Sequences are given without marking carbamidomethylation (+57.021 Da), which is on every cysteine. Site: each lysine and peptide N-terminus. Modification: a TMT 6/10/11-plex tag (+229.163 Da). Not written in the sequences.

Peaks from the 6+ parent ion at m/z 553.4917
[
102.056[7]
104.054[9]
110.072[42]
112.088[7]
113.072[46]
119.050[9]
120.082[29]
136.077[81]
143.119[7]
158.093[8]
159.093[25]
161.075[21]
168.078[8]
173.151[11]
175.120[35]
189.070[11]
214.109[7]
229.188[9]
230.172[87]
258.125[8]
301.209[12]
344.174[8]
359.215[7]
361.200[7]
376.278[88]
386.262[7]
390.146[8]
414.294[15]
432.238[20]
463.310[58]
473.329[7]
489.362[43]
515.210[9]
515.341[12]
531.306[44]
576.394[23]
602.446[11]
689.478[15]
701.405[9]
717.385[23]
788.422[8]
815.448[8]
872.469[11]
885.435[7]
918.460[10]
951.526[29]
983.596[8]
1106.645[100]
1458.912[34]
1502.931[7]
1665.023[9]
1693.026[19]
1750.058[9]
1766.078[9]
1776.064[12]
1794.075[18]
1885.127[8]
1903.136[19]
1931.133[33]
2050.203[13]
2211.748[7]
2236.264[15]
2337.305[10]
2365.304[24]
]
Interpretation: CKPGSIKPHTHFTGEVYILSK - 99%
Calculated monoisotopic mass: 3314.8985 Da | Cleavages seen: 10 of 20 | From protein: Elongation factor Tu (tuf1, Q0K5Z9) | Residues: 296-316 | Taxon: Cupriavidus necator | Cleavage: one end was not made by the enzyme | Stretches of unproven order: C1-K7, P8-H9, F12-G14, V16-Y17
Peak labels: [(376.278, "y1"), (463.310, "y2"), (576.394, "y3"), (689.478, "y4"), (1458.912, "b7"), (1693.026, "b9"), (1794.075, "b10"), (1931.133, "b11"), (2236.264, "b14"), (2365.304, "b15"), (872.469, "y13-NH3++"), (1776.064, "b10-H2O"), (1665.023, "a9"), (1766.078, "a10"), (1903.136, "a11"), (102.056, "imm(E)"), (110.072, "imm(H)"), (120.082, "imm(F)"), (136.077, "imm(Y)"), (230.172, "cleaved tag")]

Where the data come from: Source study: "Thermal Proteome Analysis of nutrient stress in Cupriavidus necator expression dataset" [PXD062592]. Sampled organism(s): Cupriavidus necator H16. Protein digestion was performed with trypsin. Analysis was carried out on Q Exactive. Fragment m/z values are singly charged equivalents where a charge could be assigned, and as recorded otherwise.